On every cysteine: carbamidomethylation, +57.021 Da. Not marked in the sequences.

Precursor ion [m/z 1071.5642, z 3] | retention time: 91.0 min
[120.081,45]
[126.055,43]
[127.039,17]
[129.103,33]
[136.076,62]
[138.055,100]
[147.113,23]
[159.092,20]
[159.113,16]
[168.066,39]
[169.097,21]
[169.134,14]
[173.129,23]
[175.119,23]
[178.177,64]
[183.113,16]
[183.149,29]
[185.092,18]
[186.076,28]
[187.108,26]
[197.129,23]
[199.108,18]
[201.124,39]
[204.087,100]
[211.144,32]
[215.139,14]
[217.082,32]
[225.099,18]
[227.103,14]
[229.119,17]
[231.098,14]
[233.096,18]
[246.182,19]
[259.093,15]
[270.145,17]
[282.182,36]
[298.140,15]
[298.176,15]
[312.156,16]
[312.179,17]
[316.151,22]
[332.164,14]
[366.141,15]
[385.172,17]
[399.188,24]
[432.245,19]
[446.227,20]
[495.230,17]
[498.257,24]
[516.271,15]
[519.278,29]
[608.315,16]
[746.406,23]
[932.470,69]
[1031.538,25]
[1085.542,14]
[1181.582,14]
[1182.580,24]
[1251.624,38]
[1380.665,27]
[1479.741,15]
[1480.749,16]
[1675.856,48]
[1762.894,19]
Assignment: VSISEVTTLLGNVHSPVVEGYVGENISGEVK (prob. 99%)
Chemical formula: C141H230N36O49; From protein: Microtubule-associated protein 2 (Map2, P20357); Protein positions: 381-411; Measured neutral mass: 3211.671 Da; Specificity: one end was not made by the enzyme; Order not shown by the fragments: V1-S2, I3-E5, V6-L10, G11-H14, P16-V17, G20-Y21, G23-E24, N25-I26, G28-E29
Peak labels: {"147.113": "y1", "246.182": "y2", "432.245": "y4", "519.278": "y5", "746.406": "y7", "932.470": "y9", "1031.538": "y10", "1251.624": "y12", "1380.665": "y13", "1479.741": "y14", "1675.856": "y16", "1762.894": "y17", "1085.542": "y21++", "187.108": "b2", "516.271": "b5", "129.103": "y1-H2O", "169.097": "b2-H2O", "282.182": "b3-H2O", "498.257": "b5-H2O", "159.113": "a2", "298.140": "int(SEV-H2O)", "316.151": "int(SEV)", "136.076": "Imm-Y", "1480.749": "y14 M+1"}

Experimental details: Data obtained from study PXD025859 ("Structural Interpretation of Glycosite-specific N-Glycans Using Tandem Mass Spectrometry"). Proteins reduced (DTT), alkylated (iodoacetamide), trypsin digested twice, desalted on C18/HLB; intact glycopeptides enriched by Oasis MAX and/or ZIC-HILIC in different orders; some treated with exoglycosidases; LC-MS/MS on Orbitrap Fusion Lumos with stepped collision energy. Proteins were subjected to digestion with trypsin. Instrument: Orbitrap Fusion Lumos (fragmentation by HCD).